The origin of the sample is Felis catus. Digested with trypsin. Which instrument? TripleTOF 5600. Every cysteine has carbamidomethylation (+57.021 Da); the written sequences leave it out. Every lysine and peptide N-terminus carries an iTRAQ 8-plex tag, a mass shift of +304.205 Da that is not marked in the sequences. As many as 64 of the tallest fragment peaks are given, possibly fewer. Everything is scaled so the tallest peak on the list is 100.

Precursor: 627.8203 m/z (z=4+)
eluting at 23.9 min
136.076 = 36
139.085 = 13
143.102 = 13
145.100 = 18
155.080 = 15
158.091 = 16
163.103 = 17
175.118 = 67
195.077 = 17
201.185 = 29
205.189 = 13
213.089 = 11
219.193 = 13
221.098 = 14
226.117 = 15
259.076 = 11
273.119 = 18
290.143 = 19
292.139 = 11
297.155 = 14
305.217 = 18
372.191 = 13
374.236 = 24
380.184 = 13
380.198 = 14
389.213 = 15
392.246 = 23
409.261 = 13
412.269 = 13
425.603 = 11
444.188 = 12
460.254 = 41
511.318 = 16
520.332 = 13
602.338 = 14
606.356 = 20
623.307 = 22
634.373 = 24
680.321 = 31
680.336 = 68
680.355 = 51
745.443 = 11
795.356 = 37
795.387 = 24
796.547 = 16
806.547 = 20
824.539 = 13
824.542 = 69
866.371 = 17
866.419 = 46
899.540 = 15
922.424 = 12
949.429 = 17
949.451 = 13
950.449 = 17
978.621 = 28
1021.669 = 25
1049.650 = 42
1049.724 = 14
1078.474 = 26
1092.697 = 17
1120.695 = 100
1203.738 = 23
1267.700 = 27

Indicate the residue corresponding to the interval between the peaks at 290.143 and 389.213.
The residue mass of valine (V) is 99.068, which matches the gap of 99.070.

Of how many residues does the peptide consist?
Peptide length = 18 residues.

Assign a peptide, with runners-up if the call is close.
SKPGAAM[Oxidation]VEM[Oxidation]ADGYAVDR (very strong)

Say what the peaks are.
imm. Y: 136.076
int. PG: 155.080
y_1-NH3: 158.091
y_1: 175.118
int. PGA: 226.117
y_2-NH3: 273.119
y_2: 290.143
int. PGAA: 297.155
y_3-NH3: 372.191
y_3: 389.213
b_1: 392.246
int. PGAAM[Oxidation]: 444.188
y_4: 460.254
y_5: 623.307
b_7^2+: 634.373
y_6: 680.336
y_7: 795.356
a_2: 796.547
b_2-H2O: 806.547
b_2: 824.542
y_9-CH4SO: 949.429
b_4: 978.621
b_5: 1049.650
y_10-CH4SO: 1078.474
a_6: 1092.697
b_6: 1120.695

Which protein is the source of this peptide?
RRM domain-containing protein (HNRNPL, A0ABI8AAC1), residues 453 to 470.